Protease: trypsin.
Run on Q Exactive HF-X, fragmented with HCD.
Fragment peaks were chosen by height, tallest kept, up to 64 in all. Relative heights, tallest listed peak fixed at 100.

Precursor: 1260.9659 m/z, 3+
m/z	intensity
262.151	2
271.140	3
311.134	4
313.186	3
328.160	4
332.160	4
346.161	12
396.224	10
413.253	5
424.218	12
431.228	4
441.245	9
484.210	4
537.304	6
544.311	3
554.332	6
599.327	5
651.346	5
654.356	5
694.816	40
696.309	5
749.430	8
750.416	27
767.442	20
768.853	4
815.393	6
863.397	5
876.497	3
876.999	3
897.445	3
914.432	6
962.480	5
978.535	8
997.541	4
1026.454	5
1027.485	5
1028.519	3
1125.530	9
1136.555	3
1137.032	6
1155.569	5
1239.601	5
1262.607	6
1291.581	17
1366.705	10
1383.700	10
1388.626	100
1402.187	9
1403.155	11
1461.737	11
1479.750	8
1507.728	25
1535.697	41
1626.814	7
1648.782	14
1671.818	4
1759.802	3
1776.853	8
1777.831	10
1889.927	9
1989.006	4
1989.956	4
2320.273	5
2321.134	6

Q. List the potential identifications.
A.
1. QAAGIINVPNPGSNQPAYVLQIFPPCEFSESHLSR (prob. 99%)

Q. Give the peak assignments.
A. 1388.626 y(12), 1535.697 y(13), 694.816 y(12)^2+, 750.416 b(8)-NH3, 1507.728 y(27)^2+, 767.442 b(8), 1291.581 y(11), 1648.782 y(14), 424.218 b(5)-NH3, 1461.737 b(15), 1402.187 y(25)^2+, 1889.927 y(16), 441.245 b(5), 1776.853 y(15), 978.535 b(10), 749.430 b(8)-H2O, 537.304 b(6)-NH3, 815.393 y(7), 554.332 b(6), 413.253 a(5), 962.480 y(8), 651.346 b(7)-NH3, 599.327 y(5), 328.160 b(4), 332.160 int PAY, 311.134 b(4)-NH3, 431.228 int PAYV, 1989.006 y(17), 313.186 int AAGI, 1759.802 y(15)-NH3, 271.140 b(3), 544.311 int PAYVL, 262.151 y(2)

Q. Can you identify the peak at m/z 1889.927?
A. It is y(16) at m/z 1889.927: the last 16 residues (LQIFPPCEFSESHLSR), charge 1+.

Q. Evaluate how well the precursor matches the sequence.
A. Taking 1260.9649 as the calculated m/z, the error equals +0.8 ppm.

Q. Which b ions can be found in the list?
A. b3, b4, b5, b6, b8, b10 and b15.

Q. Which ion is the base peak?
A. The signal at m/z 1388.626 corresponds to y(12), namely the last 12 residues (PPCEFSESHLSR), charge 1+.